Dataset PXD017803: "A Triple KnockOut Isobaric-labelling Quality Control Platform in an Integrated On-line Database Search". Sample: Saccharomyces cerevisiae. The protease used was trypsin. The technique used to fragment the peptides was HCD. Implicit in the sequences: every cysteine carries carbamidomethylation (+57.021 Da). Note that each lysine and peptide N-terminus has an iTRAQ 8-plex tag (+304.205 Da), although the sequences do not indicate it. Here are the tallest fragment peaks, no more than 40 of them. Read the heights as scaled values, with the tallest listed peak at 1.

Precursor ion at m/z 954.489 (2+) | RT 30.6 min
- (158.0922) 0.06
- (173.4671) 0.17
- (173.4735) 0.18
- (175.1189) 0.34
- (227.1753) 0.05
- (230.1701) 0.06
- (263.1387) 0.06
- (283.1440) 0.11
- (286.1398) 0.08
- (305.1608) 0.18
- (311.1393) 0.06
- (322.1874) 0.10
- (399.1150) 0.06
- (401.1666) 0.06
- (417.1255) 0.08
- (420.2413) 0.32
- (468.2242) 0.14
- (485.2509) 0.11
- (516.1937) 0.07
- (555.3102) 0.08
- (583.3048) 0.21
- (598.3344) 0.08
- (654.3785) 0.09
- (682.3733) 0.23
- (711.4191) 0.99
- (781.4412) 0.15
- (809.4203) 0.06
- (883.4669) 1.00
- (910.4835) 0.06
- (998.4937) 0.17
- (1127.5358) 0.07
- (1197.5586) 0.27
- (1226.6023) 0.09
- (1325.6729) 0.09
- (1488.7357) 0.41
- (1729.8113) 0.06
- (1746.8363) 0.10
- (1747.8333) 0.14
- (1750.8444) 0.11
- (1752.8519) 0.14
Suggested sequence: DYVVEDGDIIYFR (confident)
Mods: only the fixed ones
Formula: C81[13C]7H130N19[15N]O27
Backbone bonds with an ion: 11 of 12
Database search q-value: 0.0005
Taxon: Saccharomyces cerevisiae
Measured neutral mass: 1906.963 Da
Residues whose order the peaks leave open: G7-D8
Peak assignments:
- (158.0922) 0.06 y1-17
- (173.4671) 0.17 ?
- (173.4735) 0.18 ?
- (175.1189) 0.34 y1
- (227.1753) 0.05 int II
- (230.1701) 0.06 ?
- (263.1387) 0.06 int YV
- (283.1440) 0.11 int YF-28
- (286.1398) 0.08 int GDI
- (305.1608) 0.18 y2-17
- (311.1393) 0.06 int YF
- (322.1874) 0.10 y2
- (399.1150) 0.06 ?
- (401.1666) 0.06 int VEDG
- (417.1255) 0.08 int EDGD
- (420.2413) 0.32 b1
- (468.2242) 0.14 y3-17
- (485.2509) 0.11 y3
- (516.1937) 0.07 ?
- (555.3102) 0.08 a2
- (583.3048) 0.21 b2
- (598.3344) 0.08 y4
- (654.3785) 0.09 a3
- (682.3733) 0.23 b3
- (711.4191) 0.99 y5
- (781.4412) 0.15 b4
- (809.4203) 0.06 y6-17
- (883.4669) 1.00 y7
- (910.4835) 0.06 b5
- (998.4937) 0.17 y8
- (1127.5358) 0.07 y9
- (1197.5586) 0.27 b8
- (1226.6023) 0.09 y10
- (1325.6729) 0.09 y11
- (1488.7357) 0.41 y12
- (1729.8113) 0.06 ?
- (1746.8363) 0.10 ?
- (1747.8333) 0.14 ?
- (1750.8444) 0.11 ?
- (1752.8519) 0.14 ?